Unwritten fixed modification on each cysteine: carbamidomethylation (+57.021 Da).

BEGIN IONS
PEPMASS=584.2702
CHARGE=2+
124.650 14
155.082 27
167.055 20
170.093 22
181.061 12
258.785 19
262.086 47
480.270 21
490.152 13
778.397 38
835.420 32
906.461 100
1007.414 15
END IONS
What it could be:
#1 NM[+15.9949]AGPSNPHAR	probable, 90%
Chemical formula: C46H74N18O16S; Error: +0.6 ppm; Matched intensity: 70%; Bonds covered: 4 of 10; Observed mass: 1166.526 Da; Residues the ladder does not order: N1-M2, P5-N7, P8-R11
What each peak is: 480.270 = y4, 778.397 = y7, 835.420 = y8, 906.461 = y9, 262.086 = b2, 155.082 = GP internal

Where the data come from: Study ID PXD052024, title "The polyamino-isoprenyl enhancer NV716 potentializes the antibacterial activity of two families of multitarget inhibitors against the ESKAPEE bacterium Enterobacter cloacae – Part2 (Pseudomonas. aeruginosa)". Sample from Pseudomonas aeruginosa BWHPSA046. Sample conditions: strain: PAO1; material: total cell lysate; extract: streptavidin enrichment of desthiobiotin-clicked proteins. Protease: trypsin. Instrument | Q Exactive Plus. The software merged each recognised isotope cluster into one peak at charge 1.